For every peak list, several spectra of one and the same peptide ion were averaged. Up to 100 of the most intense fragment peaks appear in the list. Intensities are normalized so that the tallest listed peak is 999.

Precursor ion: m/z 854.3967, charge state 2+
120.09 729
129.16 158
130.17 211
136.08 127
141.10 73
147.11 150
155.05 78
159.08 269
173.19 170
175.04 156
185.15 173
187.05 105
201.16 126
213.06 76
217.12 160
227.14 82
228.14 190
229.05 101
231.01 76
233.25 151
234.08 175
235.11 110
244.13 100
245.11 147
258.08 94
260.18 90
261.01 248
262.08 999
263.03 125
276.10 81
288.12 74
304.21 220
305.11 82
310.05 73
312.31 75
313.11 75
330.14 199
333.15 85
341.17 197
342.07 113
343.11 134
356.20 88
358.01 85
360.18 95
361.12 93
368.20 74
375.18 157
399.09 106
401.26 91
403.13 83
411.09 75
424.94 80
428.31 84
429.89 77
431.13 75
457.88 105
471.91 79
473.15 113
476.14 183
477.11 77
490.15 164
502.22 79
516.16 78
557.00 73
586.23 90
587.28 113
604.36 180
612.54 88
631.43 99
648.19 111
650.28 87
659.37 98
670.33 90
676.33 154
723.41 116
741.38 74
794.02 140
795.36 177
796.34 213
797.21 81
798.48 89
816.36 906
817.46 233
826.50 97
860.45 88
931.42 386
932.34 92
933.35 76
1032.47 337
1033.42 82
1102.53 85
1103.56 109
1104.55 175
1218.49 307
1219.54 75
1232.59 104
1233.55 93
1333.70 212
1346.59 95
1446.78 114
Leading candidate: FNLDWTDPDQSLEK [very high]
Elemental formula: C76H110N18O27; Monoisotopic mass: 1706.7788 Da; Intensity explained: 44%
Fragment annotation: 129.16 y1-18 | 147.11 y1 | 159.08 immonium W | 234.08 a2 | 244.13 b2-18 | 245.11 b2-17 | 258.08 y2-18 | 262.08 b2 | 276.10 y2 | 375.18 b3 | 473.15 b4-17 | 476.14 y4 | 477.11 y4 13C | 490.15 b4 | 587.28 y5-17 | 604.36 y5 | 648.19 a5 | 676.33 b5 | 816.36 y7 | 817.46 y7 13C | 931.42 y8 | 932.34 y8 13C | 1032.47 y9 | 1033.42 y9 13C | 1104.55 b9 | 1218.49 y10 | 1219.54 y10 13C | 1232.59 b10 | 1233.55 b10 13C | 1333.70 y11 | 1446.78 y12

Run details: The sample was sourced from Zea mays. Fragmentation mode: HCD. The fragment scans are low resolution (about ±0.5 m/z).